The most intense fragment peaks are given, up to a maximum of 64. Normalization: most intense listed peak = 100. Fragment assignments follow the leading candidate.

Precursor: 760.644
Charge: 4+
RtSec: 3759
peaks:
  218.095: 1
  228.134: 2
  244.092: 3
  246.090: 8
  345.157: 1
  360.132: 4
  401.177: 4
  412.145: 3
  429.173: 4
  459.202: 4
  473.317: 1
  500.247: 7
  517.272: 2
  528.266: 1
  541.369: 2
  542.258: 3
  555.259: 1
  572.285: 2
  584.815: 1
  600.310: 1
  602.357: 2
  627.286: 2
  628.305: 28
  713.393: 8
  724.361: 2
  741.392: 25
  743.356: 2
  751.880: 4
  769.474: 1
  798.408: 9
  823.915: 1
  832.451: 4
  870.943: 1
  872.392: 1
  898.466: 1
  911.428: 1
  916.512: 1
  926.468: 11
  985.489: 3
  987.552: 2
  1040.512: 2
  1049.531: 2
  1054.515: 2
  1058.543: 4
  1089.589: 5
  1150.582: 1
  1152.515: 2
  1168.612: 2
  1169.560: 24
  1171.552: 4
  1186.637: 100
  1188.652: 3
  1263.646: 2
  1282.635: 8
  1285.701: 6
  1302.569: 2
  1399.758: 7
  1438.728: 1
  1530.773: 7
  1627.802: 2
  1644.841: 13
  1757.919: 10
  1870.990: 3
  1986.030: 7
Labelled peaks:
ion	m/z
y4	473.32
y5 +E	602.36
y7 +TE	832.45
y10 +GSI	1089.59
y11 +P	1186.64
y12 +V	1285.70
y13 +N	1399.76
y14 +M	1530.77
y15 +N	1644.84
y16 +L	1757.92
y17 +L	1870.99
y18 +D	1986.03
b3 +RED	401.18
b4 +V	500.25
b5 +Q	628.31
b6 +I	741.39
b7 +G	798.41
b8 +Q	926.47
b9 +Q	1054.52
b10 +D	1169.56
b11 +L	1282.64
y6-H2O	713.39
y11-H2O	1168.61
y11-H2O^2	584.82
y15-NH3	1627.80
y16-NH3^2	870.94
b6-NH3	724.36
b10-NH3	1152.52
b26-NH3^2	1438.73
a5	600.31
a8	898.47
int(NM-CO)	218.10
int(VQ)	228.13
int(QD)	244.09
int(NM)	246.09
int(MNV)	345.16
int(NMN)	360.13
int(GQQD)	429.17
int(NMNV)	459.20
Top candidate: REDVQIGQQDLLNMNVPGSITEEGIRK (firm, 99%)
Modified residues: none; Formula: C127H215N39O45S; Calculated mass: 3038.5455 Da; Matched intensity: 86%; Bond coverage: 18 of 26; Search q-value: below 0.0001; From protein: Malate synthase (SMACR_05223, A0A8S8ZTF3); Residues: 396-422; Species: Sordaria macrospora; Measured neutral mass: 3038.547 Da

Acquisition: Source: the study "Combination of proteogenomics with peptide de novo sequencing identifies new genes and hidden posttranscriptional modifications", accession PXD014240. The sample was obtained from Sordaria macrospora. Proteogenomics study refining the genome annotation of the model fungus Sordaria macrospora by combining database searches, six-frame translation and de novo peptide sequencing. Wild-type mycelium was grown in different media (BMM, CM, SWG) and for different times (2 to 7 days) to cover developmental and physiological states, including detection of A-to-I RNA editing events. Conditions of this sample: strain: R19027 (wild type); genotype: wild type; genome: PRJNA391581; material: mycelium; time: 7 days; medium: BMM liquid medium; method: trypsin digestion, pH 8. Protein digestion was performed with trypsin.